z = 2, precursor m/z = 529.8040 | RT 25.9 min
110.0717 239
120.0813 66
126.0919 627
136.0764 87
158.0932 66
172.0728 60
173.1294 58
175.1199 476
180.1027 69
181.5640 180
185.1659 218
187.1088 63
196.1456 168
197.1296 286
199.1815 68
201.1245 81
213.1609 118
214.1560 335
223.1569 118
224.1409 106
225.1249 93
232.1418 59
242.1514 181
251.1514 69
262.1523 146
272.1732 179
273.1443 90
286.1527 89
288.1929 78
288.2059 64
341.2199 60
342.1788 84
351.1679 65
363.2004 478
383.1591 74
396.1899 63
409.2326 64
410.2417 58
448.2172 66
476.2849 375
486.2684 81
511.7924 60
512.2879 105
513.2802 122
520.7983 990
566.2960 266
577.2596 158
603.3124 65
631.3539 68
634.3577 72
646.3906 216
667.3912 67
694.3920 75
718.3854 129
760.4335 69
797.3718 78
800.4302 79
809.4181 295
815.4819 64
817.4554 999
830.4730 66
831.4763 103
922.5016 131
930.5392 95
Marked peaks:
126.09  immonium K(ac)-NH3
158.09  y1-NH3+
172.07  internal GN
175.12  y1+
214.16  a2+
224.14  b2-H2O+
225.12  b2-NH3+
242.15  b2+
262.15  y2+
342.18  internal GNK(+42.01)
363.20  y3+
396.19  b4-NH3+
409.23  y7++
476.28  y4+
520.80  prec-H2O++
566.30  b5-NH3+
646.39  y5+
760.43  y6+
800.43  y7-NH3+
817.46  y7+
930.54  y8+
Sequences that fit:
1. QLGNK(+42.01)ITSR	99%
Modified residues: acetylation on K5
Precursor error: +5.1 ppm
Share of listed intensity explained: 57%
Backbone bonds with an ion: 8 of 8
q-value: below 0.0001
Source protein: Origin recognition complex subunit 1 (ORC1, P54784)
Protein's organism: Saccharomyces cerevisiae
Residues the ladder does not order: none

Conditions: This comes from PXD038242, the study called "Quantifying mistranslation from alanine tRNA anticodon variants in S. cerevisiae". The sample was taken from Saccharomyces cerevisiae. Sample conditions: material: cells; medium: medium lacking leucine and uracil. Peptides were generated by digestion with trypsin. The spectra come from Orbitrap Eclipse, and fragmentation was by HCD.